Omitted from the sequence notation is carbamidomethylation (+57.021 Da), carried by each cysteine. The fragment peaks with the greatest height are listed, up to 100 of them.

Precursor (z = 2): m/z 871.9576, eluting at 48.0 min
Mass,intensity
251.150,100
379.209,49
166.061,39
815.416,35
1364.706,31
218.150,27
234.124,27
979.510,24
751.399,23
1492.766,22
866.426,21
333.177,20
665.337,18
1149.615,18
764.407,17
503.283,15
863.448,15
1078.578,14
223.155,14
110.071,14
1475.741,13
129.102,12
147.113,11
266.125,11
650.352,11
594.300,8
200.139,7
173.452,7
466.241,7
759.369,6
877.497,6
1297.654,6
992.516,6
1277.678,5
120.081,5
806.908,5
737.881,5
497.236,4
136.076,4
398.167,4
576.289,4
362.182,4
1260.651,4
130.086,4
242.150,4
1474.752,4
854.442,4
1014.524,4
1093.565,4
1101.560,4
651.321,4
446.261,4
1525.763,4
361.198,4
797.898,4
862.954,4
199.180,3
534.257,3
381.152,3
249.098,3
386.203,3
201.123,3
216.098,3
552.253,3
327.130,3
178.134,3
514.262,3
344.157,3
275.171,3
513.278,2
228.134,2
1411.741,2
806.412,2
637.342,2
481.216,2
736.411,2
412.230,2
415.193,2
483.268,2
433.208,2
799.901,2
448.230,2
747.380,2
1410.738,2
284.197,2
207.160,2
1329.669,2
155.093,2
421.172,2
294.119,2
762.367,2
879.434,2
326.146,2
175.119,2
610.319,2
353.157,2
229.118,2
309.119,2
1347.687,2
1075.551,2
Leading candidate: IHQSQAVIDTFGIDAK
Confidence: 99%
Other candidates: n/a
Calculated mass: 1741.8999 Da
Cleavages seen: 15 of 15
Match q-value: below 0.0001
Protein: Methyl-accepting chemotaxis protein (SMUL_2050, A0AA86E052)
Protein's organism: Sulfurospirillum multivorans
Residues whose order the peaks leave open: none
Peaks accounted for:
H immonium 110.071
F immonium 120.081
y1-H2O 129.102
y1-NH3 130.086
y1 147.113
y2-H2O 200.139
y2-NH3 201.123
int(QS) 216.098
y2 218.150
a2 223.155
int(ID) 229.118
b2 251.150
int(HQ) 266.125
int(AVI) 284.197
int(QSQ-H2O) 326.146
y3 333.177
int(QSQ) 344.157
int(HQS) 353.157
b3-H2O 361.198
b3-NH3 362.182
b3 379.209
int(SQAV) 386.203
int(QSQA) 415.193
int(DTFG) 421.172
int(FGID) 433.208
y4 446.261
b4-H2O 448.230
b4 466.241
int(HQSQ) 481.216
y5 503.283
b5-H2O 576.289
b5 594.300
a6 637.342
y6 650.352
b6 665.337
a7 736.411
y14-H2O^2 737.881
b7-NH3 747.380
y7 751.399
b7 764.407
y15-H2O^2 806.412
y15-NH3^2 806.908
y15^2 815.416
p-H2O^2 862.954
p-NH3^2 863.448
y8 866.426
b8 877.497
y9 979.510
b9 992.516
b10-H2O 1075.551
y10 1078.578
b10 1093.565
y11 1149.615
y12-NH3 1260.651
y12 1277.678
b12 1297.654
y13-NH3 1347.687
y13 1364.706
b13 1410.738
b13 iso1 1411.741
y14-H2O 1474.752
y14-NH3 1475.741
y14 1492.766
b14 1525.763

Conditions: The study covers Sulfurospirillum multivorans and Sulfurospirillum cavolei NBRC 109482. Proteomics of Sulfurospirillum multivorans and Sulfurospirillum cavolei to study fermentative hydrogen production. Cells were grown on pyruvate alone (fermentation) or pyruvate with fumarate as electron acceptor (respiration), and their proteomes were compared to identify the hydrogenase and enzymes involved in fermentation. Recorded for this sample: material: cells; extract: crude extract, short SDS gel cleanup. Digested with trypsin. The mass spectrometer used was Orbitrap Fusion, with HCD as the fragmentation method.